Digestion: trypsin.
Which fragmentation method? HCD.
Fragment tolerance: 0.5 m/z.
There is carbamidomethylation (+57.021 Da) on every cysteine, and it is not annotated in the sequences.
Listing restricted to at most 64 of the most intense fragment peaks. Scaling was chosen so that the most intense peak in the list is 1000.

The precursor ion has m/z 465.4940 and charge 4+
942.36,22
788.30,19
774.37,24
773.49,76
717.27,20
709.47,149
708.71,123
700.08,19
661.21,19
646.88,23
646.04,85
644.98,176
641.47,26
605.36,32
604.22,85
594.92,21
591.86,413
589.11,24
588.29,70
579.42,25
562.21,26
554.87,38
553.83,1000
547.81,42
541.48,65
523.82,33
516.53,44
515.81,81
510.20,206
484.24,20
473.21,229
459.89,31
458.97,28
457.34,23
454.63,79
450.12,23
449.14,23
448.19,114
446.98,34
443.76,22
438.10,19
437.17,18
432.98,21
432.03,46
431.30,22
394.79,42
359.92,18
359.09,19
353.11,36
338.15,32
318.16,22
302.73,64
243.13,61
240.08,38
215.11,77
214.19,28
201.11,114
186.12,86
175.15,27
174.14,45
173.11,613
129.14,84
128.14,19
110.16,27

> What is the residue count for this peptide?
The peptide is 15 residues long.

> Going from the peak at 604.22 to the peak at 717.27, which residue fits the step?
The match is leucine or isoleucine (L/I): gap 113.05, residue mass 113.08.

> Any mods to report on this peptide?
Modifications to report: none.

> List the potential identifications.
SLLEKLEEEALHEYR [99%]

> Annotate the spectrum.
{"immonium H": 110.16, "a2": 173.11, "b2": 201.11, "y2": 338.15, "y11³⁺": 473.21, "y12-H2O³⁺": 510.20, "y8²⁺": 523.82, "y13³⁺": 553.83, "y9²⁺": 588.29, "y4": 604.22, "y4 M+1": 605.36, "y10²⁺": 644.98, "y11²⁺": 708.71, "y5": 717.27, "y12²⁺": 773.49}

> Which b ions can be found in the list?
b2.

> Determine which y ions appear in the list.
y2, y4, y5, y8, y9, y10, y11, y12 and y13.

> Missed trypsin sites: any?
No cut occurred after K5, so the count is 1.